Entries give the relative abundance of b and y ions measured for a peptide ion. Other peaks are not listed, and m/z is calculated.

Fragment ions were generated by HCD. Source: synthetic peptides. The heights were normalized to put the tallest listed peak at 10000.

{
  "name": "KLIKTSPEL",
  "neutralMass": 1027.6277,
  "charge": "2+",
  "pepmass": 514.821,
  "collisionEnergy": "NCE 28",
  "mz_values": [132.102, 242.186, 261.145, 355.270, 358.197, 384.753, 445.229, 449.274, 483.365, 546.277, 584.413, 671.445, 674.372, 768.498, 787.456, 897.540, 900.540],
  "intensity_values": [2857, 1978, 330, 2087, 4067, 769, 1428, 8020, 769, 549, 659, 1868, 3517, 440, 10000, 4067, 7693],
  "ion": ["y(1)", "b(2)", "y(2)", "b(3)", "y(3)", "b(7)^2", "y(4)", "b(8)^2", "b(4)", "y(5)", "b(5)", "b(6)", "y(6)", "b(7)", "y(7)", "b(8)", "y(8)"]
}

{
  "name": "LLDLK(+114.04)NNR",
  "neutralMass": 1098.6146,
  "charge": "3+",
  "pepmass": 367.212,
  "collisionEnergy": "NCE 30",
  "mz_values": [175.119, 227.175, 289.162, 323.175, 342.202, 379.717, 403.205, 493.773, 645.343, 758.427, 873.454],
  "intensity_values": [2000, 1300, 1700, 700, 1700, 1500, 10000, 300, 6001, 2000, 2200],
  "ion": ["y(1)", "b(2)", "y(2)", "y(4)^2", "b(3)", "y(5)^2", "y(3)", "y(7)^2", "y(4)", "y(5)", "y(6)"]
}

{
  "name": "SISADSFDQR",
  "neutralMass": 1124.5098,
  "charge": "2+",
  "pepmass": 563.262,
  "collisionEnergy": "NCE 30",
  "mz_values": [175.119, 201.123, 288.155, 303.178, 359.193, 418.204, 463.204, 565.273, 652.305, 767.332, 838.369, 925.401],
  "intensity_values": [500, 2600, 400, 2300, 100, 500, 100, 700, 2300, 2800, 1600, 10000],
  "ion": ["y(1)", "b(2)", "b(3)", "y(2)", "b(4)", "y(3)", "y(8)^2", "y(4)", "y(5)", "y(6)", "y(7)", "y(8)"]
}

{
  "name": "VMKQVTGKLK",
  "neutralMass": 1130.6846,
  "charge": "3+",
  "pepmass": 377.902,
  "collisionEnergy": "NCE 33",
  "mz_values": [147.113, 260.197, 445.313, 451.295, 487.270, 516.815, 546.361, 645.429, 773.488, 901.583],
  "intensity_values": [10000, 6602, 6001, 3501, 3501, 2000, 7500, 7900, 7598, 2000],
  "ion": ["y(1)", "y(2)", "y(4)", "y(8)^2", "b(4)", "y(9)^2", "y(5)", "y(6)", "y(7)", "y(8)"]
}

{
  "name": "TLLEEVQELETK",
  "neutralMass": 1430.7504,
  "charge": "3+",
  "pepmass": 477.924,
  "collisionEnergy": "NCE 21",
  "mz_values": [147.113, 215.139, 328.223, 374.198, 423.732, 457.266, 490.287, 586.308, 609.317, 619.330, 685.377, 747.388, 813.435, 942.478],
  "intensity_values": [532, 5000, 1277, 2766, 1064, 1595, 2340, 10000, 3511, 5850, 3618, 5532, 958, 1277],
  "ion": ["y(1)", "b(2)", "b(3)", "y(6)^2", "y(7)^2", "b(4)", "y(4)", "b(5)", "y(10)^2", "y(5)", "b(6)", "y(6)", "b(7)", "b(8)"]
}

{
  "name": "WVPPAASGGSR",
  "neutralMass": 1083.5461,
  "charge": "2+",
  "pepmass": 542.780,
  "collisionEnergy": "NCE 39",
  "mz_values": [175.119, 286.155, 319.172, 351.680, 376.194, 400.206, 463.226, 534.263, 605.300, 702.353, 799.406, 898.474],
  "intensity_values": [2100, 500, 100, 7202, 800, 7402, 2100, 4600, 5898, 10000, 5898, 100],
  "ion": ["y(1)", "b(2)", "y(3)", "y(8)^2", "y(4)", "y(9)^2", "y(5)", "y(6)", "y(7)", "y(8)", "y(9)", "y(10)"]
}

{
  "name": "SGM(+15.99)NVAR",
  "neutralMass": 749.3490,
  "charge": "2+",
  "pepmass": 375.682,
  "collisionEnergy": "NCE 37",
  "mz_values": [145.061, 175.119, 230.137, 246.156, 292.096, 345.224, 459.267, 606.303, 663.324],
  "intensity_values": [2300, 9102, 200, 8501, 900, 4500, 10000, 300, 200],
  "ion": ["b(2)", "y(1)", "y(4)^2", "y(2)", "b(3)", "y(3)", "y(4)", "y(5)", "y(6)"]
}

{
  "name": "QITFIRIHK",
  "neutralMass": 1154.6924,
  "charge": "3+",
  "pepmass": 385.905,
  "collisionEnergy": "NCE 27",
  "mz_values": [147.113, 242.150, 277.182, 284.172, 333.724, 380.229, 397.256, 407.258, 436.771, 457.782, 505.301, 514.324, 553.357, 666.441, 813.509, 914.557],
  "intensity_values": [3501, 300, 300, 700, 1400, 5498, 300, 4500, 500, 10000, 3401, 500, 900, 2200, 600, 300],
  "ion": ["y(1)", "b(2)", "y(4)^2", "y(2)", "y(5)^2", "b(6)^2", "y(3)", "y(6)^2", "b(7)^2", "y(7)^2", "b(8)^2", "y(8)^2", "y(4)", "y(5)", "y(6)", "y(7)"]
}

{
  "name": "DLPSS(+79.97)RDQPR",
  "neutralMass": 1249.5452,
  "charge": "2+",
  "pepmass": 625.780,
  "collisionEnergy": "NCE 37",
  "mz_values": [175.119, 229.118, 272.172, 336.183, 400.230, 511.724, 515.257],
  "intensity_values": [4099, 1200, 3799, 1200, 10000, 1700, 1100],
  "ion": ["y(1)", "b(2)", "y(2)", "y(5)^2", "y(3)", "y(8)^2", "y(4)"]
}

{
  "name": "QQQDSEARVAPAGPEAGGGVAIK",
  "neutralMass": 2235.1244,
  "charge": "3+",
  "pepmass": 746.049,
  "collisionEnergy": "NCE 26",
  "mz_values": [147.113, 257.124, 260.197, 331.234, 385.183, 449.753, 478.264, 521.749, 544.345, 557.268, 562.309, 597.828, 601.367, 605.794, 641.313, 669.823, 672.404, 725.412, 760.931, 801.446, 825.452, 868.968, 898.499, 903.922, 926.482, 955.521, 990.511, 1113.528, 1123.611, 1194.648, 1338.640],
  "intensity_values": [889, 2444, 667, 444, 444, 6001, 2000, 444, 444, 2666, 10000, 1111, 3333, 444, 667, 667, 2444, 889, 2222, 889, 1333, 3333, 4221, 444, 3999, 3555, 7109, 1555, 7778, 444, 444],
  "ion": ["y(1)", "b(2)", "y(2)", "y(3)", "b(3)", "y(10)^2", "y(11)^2", "b(9)^2", "y(6)", "b(10)^2", "y(13)^2", "y(14)^2", "y(7)", "b(11)^2", "b(12)^2", "b(13)^2", "y(8)", "y(16)^2", "y(17)^2", "y(9)", "y(18)^2", "y(19)^2", "y(10)", "b(19)^2", "y(20)^2", "y(11)", "y(21)^2", "b(10)", "y(13)", "y(14)", "b(13)"]
}

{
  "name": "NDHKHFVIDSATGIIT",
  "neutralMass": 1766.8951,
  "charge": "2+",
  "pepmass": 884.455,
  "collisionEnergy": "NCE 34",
  "mz_values": [120.066, 233.150, 367.136, 495.231, 496.259, 553.773, 597.289, 632.290, 632.807, 683.331, 711.842, 768.384, 779.358, 878.427, 991.511, 1106.538, 1193.570, 1264.607, 1422.676, 1535.760],
  "intensity_values": [500, 5098, 3201, 2800, 2200, 3501, 5098, 1300, 3899, 2000, 10000, 2700, 4199, 5000, 2900, 2400, 1700, 1200, 3201, 700],
  "ion": ["y(1)", "y(2)", "b(3)", "b(4)", "b(8)^2", "b(9)^2", "b(10)^2", "b(5)", "b(11)^2", "b(12)^2", "b(13)^2", "b(14)^2", "b(6)", "b(7)", "b(8)", "b(9)", "b(10)", "b(11)", "b(13)", "b(14)"]
}